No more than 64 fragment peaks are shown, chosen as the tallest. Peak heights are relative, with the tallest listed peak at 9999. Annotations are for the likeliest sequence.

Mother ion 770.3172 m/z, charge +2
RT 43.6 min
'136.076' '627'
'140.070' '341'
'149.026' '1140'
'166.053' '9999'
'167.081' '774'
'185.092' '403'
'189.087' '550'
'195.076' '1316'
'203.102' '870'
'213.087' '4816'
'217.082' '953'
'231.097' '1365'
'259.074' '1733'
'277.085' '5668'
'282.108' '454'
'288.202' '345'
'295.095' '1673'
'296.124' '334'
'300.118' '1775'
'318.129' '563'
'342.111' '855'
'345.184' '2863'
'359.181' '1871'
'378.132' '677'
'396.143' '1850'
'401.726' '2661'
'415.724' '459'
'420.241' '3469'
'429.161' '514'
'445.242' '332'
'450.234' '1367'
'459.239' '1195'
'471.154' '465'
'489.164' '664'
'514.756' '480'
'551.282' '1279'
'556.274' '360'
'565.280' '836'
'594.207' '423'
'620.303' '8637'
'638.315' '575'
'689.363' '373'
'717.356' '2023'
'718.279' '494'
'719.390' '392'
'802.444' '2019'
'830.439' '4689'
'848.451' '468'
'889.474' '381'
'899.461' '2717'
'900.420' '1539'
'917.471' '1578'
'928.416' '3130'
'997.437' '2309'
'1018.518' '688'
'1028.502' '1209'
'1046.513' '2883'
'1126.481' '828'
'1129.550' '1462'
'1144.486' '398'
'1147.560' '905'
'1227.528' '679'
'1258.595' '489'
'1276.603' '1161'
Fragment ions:
y1: 166.053
int SE-CO: 189.087
int SE: 217.082
y2-CH4SO: 231.097
y2-H2O: 277.085
y2: 295.095
int SET-H2O: 300.118
int SET: 318.129
y3-H2O: 378.132
y3: 396.143
b1: 420.241
b2: 551.282
y5-H2O: 594.207
b3-H3PO4: 620.303
b4-H3PO4: 717.356
b3: 718.279
b5-H3PO4: 830.439
a5: 900.420
b6-H3PO4: 917.471
b5: 928.416
b6-H2O: 997.437
b7-H3PO4: 1046.513
b7-H2O: 1126.481
b7: 1144.486
b8-H3PO4: 1147.560
b8-H2O: 1227.528
b9-H3PO4: 1276.603
Call: (+304.21)-DMS(+79.97)PLSETEM(+15.99)
Confidence: confident, 99%
Also possible: none found
Matched intensity: 61%
Backbone bonds with an ion: 7 of 9
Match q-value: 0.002
Taxon: Homo sapiens
Precursor neutral mass: 1538.620 Da
Termini: one end was not made by the enzyme

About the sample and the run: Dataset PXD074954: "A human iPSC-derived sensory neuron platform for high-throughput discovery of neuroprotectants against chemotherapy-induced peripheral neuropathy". Sample: Homo sapiens. The study builds a human iPSC-derived sensory neuron model of paclitaxel-induced axon degeneration and screens kinase inhibitors for neuroprotection, identifying STE20 kinases (MAP4K4, MINK1, TNIK) as targets. This dataset holds the 24 high-pH reversed-phase fractions of one TMTpro 18plex phosphoproteome multiplex, in which the compared conditions are mixed within each run. Sample details: run type: fraction series; extract: Fe-NTA phosphopeptide enrichment; fraction: 17. The peptides result from digestion with trypsin. Instrument: Orbitrap Ascend; fragmentation: HCD.